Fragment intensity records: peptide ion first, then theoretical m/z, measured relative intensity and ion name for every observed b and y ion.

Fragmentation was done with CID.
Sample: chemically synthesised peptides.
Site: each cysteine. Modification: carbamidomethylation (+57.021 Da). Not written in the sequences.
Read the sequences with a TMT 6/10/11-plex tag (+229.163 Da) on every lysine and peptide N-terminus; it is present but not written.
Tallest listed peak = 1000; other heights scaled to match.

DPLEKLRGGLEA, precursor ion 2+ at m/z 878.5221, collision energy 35
345.197  120 (b1); 536.837  50 (y8²⁺);
555.334  10 (b3); 601.359  10 (y9²⁺);
602.326  20 (y6); 655.913  30 (b7²⁺);
657.901  10 (y10²⁺); 684.377  40 (b4);
706.427  1000 (y11²⁺); 712.935  20 (b9²⁺);
715.410  30 (y7); 769.477  20 (b10²⁺);
833.998  130 (b11²⁺); 1041.635  10 (b5);
1072.668  60 (y8); 1201.710  20 (y9);
1411.847  200 (y11)

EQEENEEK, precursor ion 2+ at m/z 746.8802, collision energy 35
359.213  579 (b1); 374.706  53 (y4²⁺);
376.276  790 (y1); 487.271  526 (b2);
503.748  53 (y6²⁺); 505.318  842 (y2);
616.314  947 (b3); 634.361  316 (y3);
859.399  421 (b5); 877.446  526 (y5);
988.442  684 (b6); 1006.489  316 (y6);
1117.485  1000 (b7); 1134.548  421 (y7)

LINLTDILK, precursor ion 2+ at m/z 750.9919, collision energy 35
343.254  380 (b1); 376.276  380 (y1);
456.338  290 (b2); 489.360  300 (y2);
570.381  330 (b3); 602.444  980 (y3);
683.465  260 (b4); 717.471  200 (y4);
784.513  120 (b5); 818.518  370 (y5);
899.540  1000 (b6); 931.603  180 (y6);
1012.624  250 (b7); 1045.646  510 (y7);
1125.708  240 (b8); 1158.729  410 (y8)

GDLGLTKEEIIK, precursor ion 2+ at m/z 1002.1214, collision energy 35
287.192  10 (b1); 376.276  240 (y1);
402.219  210 (b2); 489.360  150 (y2);
515.303  50 (b3); 572.324  70 (b4);
602.444  130 (y3); 609.397  30 (y6²⁺);
636.882  40 (b8²⁺); 659.921  60 (y7²⁺);
685.408  90 (b5); 701.403  200 (b9²⁺);
716.463  30 (y8²⁺); 731.486  160 (y4);
744.974  70 (y9²⁺); 757.945  250 (b10²⁺);
786.456  60 (b6); 801.516  1000 (y10²⁺);
814.487  240 (b11²⁺); 859.029  80 (y11²⁺);
860.529  120 (y5); 1143.714  50 (b7);
1217.787  90 (y6); 1272.756  160 (b8);
1318.835  110 (y7); 1401.799  210 (b9);
1431.919  40 (y8); 1488.940  110 (y9);
1514.883  200 (b10); 1602.024  200 (y10);
1627.967  240 (b11)

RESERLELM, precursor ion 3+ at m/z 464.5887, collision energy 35
150.058  333 (y1); 193.639  200 (b1²⁺);
258.161  267 (b2²⁺); 263.142  200 (y2);
301.677  200 (b3²⁺); 366.198  400 (b4²⁺);
386.271  133 (b1); 439.226  67 (y7²⁺);
444.248  667 (b5²⁺); 500.790  200 (b6²⁺);
515.314  67 (b2); 565.312  1000 (b7²⁺);
621.854  667 (b8²⁺); 661.370  200 (y5);
731.389  133 (b4); 877.445  200 (y7)

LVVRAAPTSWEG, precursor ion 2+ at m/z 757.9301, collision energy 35
343.254  80 (b1); 420.287  30 (b6²⁺);
442.323  80 (b2); 468.813  20 (b7²⁺);
487.738  20 (y9²⁺); 519.337  50 (b8²⁺);
537.272  10 (y10²⁺); 541.391  80 (b3);
562.853  110 (b9²⁺); 586.807  20 (y11²⁺);
655.893  210 (b10²⁺); 676.294  110 (y6);
697.492  80 (b4); 720.414  1000 (b11²⁺);
747.331  30 (y7); 768.529  30 (b5);
839.566  190 (b6); 974.469  60 (y9);
1037.667  30 (b8); 1073.537  70 (y10);
1124.699  70 (b9); 1172.606  120 (y11);
1310.778  40 (b10)

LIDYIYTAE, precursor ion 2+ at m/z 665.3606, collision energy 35
219.098  188 (y2); 320.145  312 (y3);
456.338  62 (b2); 483.209  562 (y4);
571.365  125 (b3); 596.293  62 (y5);
734.429  125 (b4); 847.513  937 (b5);
1010.576  1000 (b6); 1111.624  562 (b7);
1182.661  125 (b8)

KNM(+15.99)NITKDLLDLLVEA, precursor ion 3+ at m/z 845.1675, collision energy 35
538.320  27 (b5²⁺); 587.428  27 (b1);
588.844  13 (b6²⁺); 659.361  267 (y6);
701.471  854 (b2); 729.934  67 (y11²⁺);
767.473  133 (b7²⁺); 772.445  1000 (y7);
786.477  27 (y12²⁺); 824.987  120 (b8²⁺);
881.529  27 (b9²⁺); 938.071  53 (b10²⁺);
995.584  133 (b11²⁺); 1052.126  160 (b12²⁺);
1108.668  253 (b13²⁺); 1158.202  160 (b14²⁺)

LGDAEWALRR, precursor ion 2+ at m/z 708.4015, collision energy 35
331.220  10 (y2); 343.254  70 (b1);
351.214  20 (y5²⁺); 400.276  40 (b2);
444.304  20 (y3); 451.254  50 (y7²⁺);
508.767  10 (y8²⁺); 515.303  1000 (b3);
537.278  20 (y9²⁺); 586.340  70 (b4);
621.346  180 (b9²⁺); 701.421  40 (y5);
715.382  280 (b5); 830.463  20 (y6);
901.462  610 (b6); 972.499  70 (b7);
1016.527  20 (y8); 1073.549  50 (y9);
1085.583  90 (b8); 1241.684  580 (b9)

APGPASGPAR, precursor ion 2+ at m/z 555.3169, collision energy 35
175.119  40 (y1); 301.207  470 (b1);
328.180  10 (y7²⁺); 343.209  10 (y3);
400.230  30 (y4); 405.217  40 (y9²⁺);
455.282  50 (b3); 487.262  20 (y5);
623.371  70 (b5); 655.352  40 (y7);
710.403  70 (b6); 712.374  40 (y8);
767.425  110 (b7); 809.426  1000 (y9);
935.515  50 (b9)

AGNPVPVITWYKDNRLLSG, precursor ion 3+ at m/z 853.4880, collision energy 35
301.207  30 (b1); 330.195  10 (y6²⁺);
358.229  30 (b2); 472.272  220 (b3);
545.341  20 (y5); 566.338  20 (y8²⁺);
569.324  60 (b4); 647.869  50 (y9²⁺);
659.383  560 (y6); 668.393  270 (b5);
740.909  100 (y10²⁺); 765.446  50 (b6);
774.410  80 (y7); 791.433  90 (y11²⁺);
864.514  60 (b7); 893.027  70 (b12²⁺);
897.509  20 (y13²⁺); 946.036  280 (y14²⁺);
950.540  1000 (b13²⁺); 977.598  50 (b8);
995.570  20 (y15²⁺); 1007.562  20 (b14²⁺);
1044.096  230 (y16²⁺); 1078.646  40 (b9);
1085.612  20 (b15²⁺); 1101.118  20 (y17²⁺);
1129.628  130 (y18²⁺); 1131.668  70 (y8);
1142.154  20 (b16²⁺); 1264.725  10 (b10);
1294.732  40 (y9); 1480.811  20 (y10);
1581.859  30 (y11); 1694.943  20 (y12);
1891.064  40 (y14)

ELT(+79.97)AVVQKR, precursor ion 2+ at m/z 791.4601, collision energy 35
359.213  140 (b1); 465.308  40 (y6²⁺);
472.297  160 (b2); 532.377  70 (y2);
555.815  720 (y7²⁺); 612.357  50 (y8²⁺);
653.311  30 (b3); 660.435  380 (y3);
704.404  90 (b8²⁺); 724.348  60 (b4);
759.504  1000 (y4); 823.416  120 (b5);
858.572  160 (y5); 922.485  110 (b6);
929.609  720 (y6); 1050.543  30 (b7);
1110.623  130 (y7); 1223.707  50 (y8);
1407.801  80 (b8)

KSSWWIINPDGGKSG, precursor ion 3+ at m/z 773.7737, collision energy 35
423.730  70 (y7²⁺); 474.289  60 (b4²⁺);
480.751  30 (y8²⁺); 520.329  10 (y3);
567.329  210 (b5²⁺); 577.351  20 (y4);
587.428  20 (b1); 623.871  390 (b6²⁺);
634.372  190 (y5); 674.460  10 (b2);
680.413  540 (b7²⁺); 686.875  20 (y11²⁺);
737.435  1000 (b8²⁺); 749.399  80 (y6);
785.961  40 (b9²⁺); 843.474  100 (b10²⁺);
846.452  500 (y7); 871.985  10 (b11²⁺);
900.496  10 (b12²⁺); 947.571  20 (b4);
960.495  210 (y8); 1073.579  120 (y9);
1133.651  30 (b5); 1186.663  20 (y10);
1246.735  50 (b6); 1359.819  30 (b7);
1473.862  30 (b8)